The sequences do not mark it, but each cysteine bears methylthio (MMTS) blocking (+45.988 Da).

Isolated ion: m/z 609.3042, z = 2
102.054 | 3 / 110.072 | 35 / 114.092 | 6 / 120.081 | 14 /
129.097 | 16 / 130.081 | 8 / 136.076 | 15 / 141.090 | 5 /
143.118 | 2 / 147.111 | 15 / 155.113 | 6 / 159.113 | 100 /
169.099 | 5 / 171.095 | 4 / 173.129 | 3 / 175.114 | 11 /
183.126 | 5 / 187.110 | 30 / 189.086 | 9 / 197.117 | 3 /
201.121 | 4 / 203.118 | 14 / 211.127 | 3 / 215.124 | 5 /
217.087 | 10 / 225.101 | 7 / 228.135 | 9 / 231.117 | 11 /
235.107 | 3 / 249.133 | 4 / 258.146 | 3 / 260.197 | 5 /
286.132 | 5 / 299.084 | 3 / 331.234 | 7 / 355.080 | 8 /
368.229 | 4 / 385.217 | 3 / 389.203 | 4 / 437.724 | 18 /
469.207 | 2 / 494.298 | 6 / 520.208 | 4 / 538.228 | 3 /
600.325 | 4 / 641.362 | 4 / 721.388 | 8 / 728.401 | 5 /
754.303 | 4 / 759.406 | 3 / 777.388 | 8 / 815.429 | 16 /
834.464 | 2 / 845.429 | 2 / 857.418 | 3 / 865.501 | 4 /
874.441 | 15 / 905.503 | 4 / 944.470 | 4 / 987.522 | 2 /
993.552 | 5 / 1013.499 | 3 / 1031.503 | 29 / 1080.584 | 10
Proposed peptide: SVSESSFYAIK (very high, 99%)
Modified residues: none | Elemental formula: C55H84N12O19 | Mass error: -3.1 ppm | Share of listed intensity explained: 46% | Backbone bonds with an ion: 9 of 10 | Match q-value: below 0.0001 | From protein: Pre-mRNA-processing factor 39 (FAM179B, A0A3Q2U6Y4) | Position in protein: 499-509
Peak identities: imm E (102.054); imm F (120.081); imm Y (136.076); y1 (147.111); a2 (159.113); b2-H2O (169.099); b2 (187.110); internal-SF (235.107); y2 (260.197); y3 (331.234); internal-SFYA (469.207); y4 (494.298); y5 (641.362); y6 (728.401); y7 (815.429); y8 (944.470); y9-H2O (1013.499); y9 (1031.503)

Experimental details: The sample was sourced from Gallus gallus. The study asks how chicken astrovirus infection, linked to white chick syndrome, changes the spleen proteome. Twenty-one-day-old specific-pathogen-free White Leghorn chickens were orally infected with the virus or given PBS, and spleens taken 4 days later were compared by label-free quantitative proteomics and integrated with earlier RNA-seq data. Conditions of this sample: strain: specific-pathogen-free White Leghorn; material: spleen; time: 4 days post-infection. Digest: trypsin. The data come from Q Exactive.